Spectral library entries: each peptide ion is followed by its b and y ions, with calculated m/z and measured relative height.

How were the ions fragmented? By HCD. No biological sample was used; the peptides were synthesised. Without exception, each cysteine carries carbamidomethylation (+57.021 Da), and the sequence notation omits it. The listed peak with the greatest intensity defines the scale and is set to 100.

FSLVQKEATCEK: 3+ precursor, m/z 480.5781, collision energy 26
147.113	3.0% (y1)
235.108	16.0% (b2)
276.155	2.0% (y2)
348.192	2.0% (b3)
433.208	5.0% (y7 2+)
436.186	3.0% (y3)
447.260	1.0% (b4)
497.237	12.0% (y8 2+)
537.234	8.0% (y4)
546.771	31.0% (y9 2+)
603.313	68.0% (y10 2+)
608.271	12.0% (y5)
646.829	100.0% (y11 2+)
737.313	15.0% (y6)
865.408	14.0% (y7)
993.467	7.0% (y8)
1092.535	2.0% (y9)

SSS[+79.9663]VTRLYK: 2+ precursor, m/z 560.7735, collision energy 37
147.113	73.0% (y1)
175.071	26.0% (b2)
310.176	31.0% (y2)
340.708	3.0% (y5 2+)
342.070	3.0% (b3)
349.647	5.0% (b6 2+)
390.242	13.0% (y6 2+)
423.260	6.0% (y3)
473.742	2.0% (y7 2+)
579.361	17.0% (y4)
680.409	96.0% (y5)
698.287	9.0% (b6)
779.477	100.0% (y6)
811.371	5.0% (b7)
946.476	6.0% (y7)

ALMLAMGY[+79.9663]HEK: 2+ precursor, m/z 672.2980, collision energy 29
147.113	20.0% (y1)
185.128	36.0% (b2)
276.155	3.0% (y2)
316.169	55.0% (b3)
413.214	5.0% (y3)
429.253	12.0% (b4)
458.175	5.0% (y7 2+)
500.290	13.0% (b5)
514.717	15.0% (y8 2+)
580.237	43.0% (y9 2+)
713.265	43.0% (y5)
844.306	54.0% (y6)
915.343	100.0% (y7)
1028.427	43.0% (y8)
1159.468	26.0% (y9)
1197.483	16.0% (b10)

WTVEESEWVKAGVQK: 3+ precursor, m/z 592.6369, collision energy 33
147.113	43.5% (y1)
275.171	26.1% (y2)
288.134	30.4% (b2)
431.261	30.4% (y4)
458.274	23.9% (y8 2+)
502.298	63.0% (y5)
566.311	37.0% (y10 2+)
630.393	100.0% (y6)
630.833	34.8% (y11 2+)
695.354	65.2% (y12 2+)
729.462	54.3% (y7)
744.888	47.8% (y13 2+)
795.412	37.0% (y14 2+)
915.541	41.3% (y8)
1044.584	8.7% (y9)
1131.616	34.8% (y10)
1260.658	17.4% (y11)
1389.701	10.9% (y12)

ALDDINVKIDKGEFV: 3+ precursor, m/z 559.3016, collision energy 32
118.086	5.0% (y1)
185.128	45.0% (b2)
265.155	36.0% (y2)
300.155	5.0% (b3)
415.182	2.0% (b4)
451.219	1.0% (y4)
468.263	5.0% (y8 2+)
517.798	3.0% (y9 2+)
574.819	16.0% (y10 2+)
579.314	8.0% (y5)
631.361	23.0% (y11 2+)
688.875	23.0% (y12 2+)
694.341	13.0% (y6)
746.388	100.0% (y13 2+)
802.930	14.0% (y14 2+)
807.425	18.0% (y7)
935.520	29.0% (y8)
1034.588	9.0% (y9)
1148.631	9.0% (y10)

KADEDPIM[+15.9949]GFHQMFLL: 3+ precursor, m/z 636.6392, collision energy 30
132.102	98.0% (y1)
200.139	3.0% (b2)
245.186	76.0% (y2)
315.166	5.0% (b3)
328.648	2.0% (b6 2+)
385.190	4.0% (b7 2+)
444.209	4.0% (b4)
458.708	3.0% (b8 2+)
523.295	2.0% (y4)
559.236	29.0% (b5)
629.282	16.0% (b11 2+)
656.289	11.0% (b6)
693.311	68.0% (b12 2+)
758.832	94.0% (b13 2+)
769.373	9.0% (b7)
832.366	100.0% (b14 2+)
888.908	42.0% (b15 2+)
1257.557	2.0% (b11)

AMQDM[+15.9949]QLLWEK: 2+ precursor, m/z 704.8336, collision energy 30
147.113	31.0% (y1)
203.085	29.0% (b2)
276.155	45.0% (y2)
331.143	10.0% (b3)
446.170	6.0% (b4)
462.235	100.0% (y3)
482.252	1.0% (y7 2+)
575.319	51.0% (y4)
593.206	4.0% (b5)
603.795	13.0% (y9 2+)
669.315	8.0% (y10 2+)
688.403	22.0% (y5)
721.264	4.0% (b6)
816.461	10.0% (y6)
834.348	7.0% (b7)
947.432	5.0% (b8)
963.497	17.0% (y7)
1078.524	45.0% (y8)
1206.582	25.0% (y9)

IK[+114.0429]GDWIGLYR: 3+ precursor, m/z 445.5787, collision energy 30
175.119	7.0% (y1)
338.182	12.0% (y2)
356.229	3.0% (b2)
357.682	1.0% (b5 2+)
451.266	6.0% (y3)
508.288	100.0% (y4)
528.278	4.0% (b4)
621.372	4.0% (y5)
714.357	28.0% (b5)

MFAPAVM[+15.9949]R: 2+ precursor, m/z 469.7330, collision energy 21
279.116	67.0% (b2)
295.160	35.0% (y5 2+)
322.154	2.0% (y2)
330.679	35.0% (y6 2+)
350.153	48.0% (b3)
404.213	3.0% (y7 2+)
421.223	2.0% (y3)
492.260	4.0% (y4)
589.313	100.0% (y5)
660.350	70.0% (y6)
807.418	17.0% (y7)